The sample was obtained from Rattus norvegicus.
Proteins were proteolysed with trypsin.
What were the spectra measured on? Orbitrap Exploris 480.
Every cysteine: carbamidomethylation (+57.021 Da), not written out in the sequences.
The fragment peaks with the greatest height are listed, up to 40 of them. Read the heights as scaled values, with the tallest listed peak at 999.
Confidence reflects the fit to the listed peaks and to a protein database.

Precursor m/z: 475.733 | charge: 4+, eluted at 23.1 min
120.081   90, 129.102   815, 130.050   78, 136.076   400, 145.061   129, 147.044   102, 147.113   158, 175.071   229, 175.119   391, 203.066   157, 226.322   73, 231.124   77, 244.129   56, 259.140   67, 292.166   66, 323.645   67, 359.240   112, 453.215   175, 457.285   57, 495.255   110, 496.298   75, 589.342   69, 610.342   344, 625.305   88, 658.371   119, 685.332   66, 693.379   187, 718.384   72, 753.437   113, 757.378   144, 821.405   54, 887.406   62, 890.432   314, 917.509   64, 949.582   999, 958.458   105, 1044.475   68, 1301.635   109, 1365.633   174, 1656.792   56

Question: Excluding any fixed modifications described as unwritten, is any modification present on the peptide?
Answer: The answer is yes: oxidation on M12.

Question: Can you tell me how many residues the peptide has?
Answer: The peptide has 18 residues.

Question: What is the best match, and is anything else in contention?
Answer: SGVYKHEAGDVM[Oxidation]GGHAIR, probability 0.99

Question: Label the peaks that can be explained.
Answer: 136.076 is Imm-Y | 145.061 is b2 | 175.119 is y1 | 244.129 is b3 | 259.140 is b5-H2O++ | 359.240 is y3 | 496.298 is y4 | 610.342 is y6 | 693.379 is y7-CH4SO | 757.378 is y7 | 1044.475 is b10 | 1301.635 is y13-CH4SO | 1365.633 is y13 | 1656.792 is y15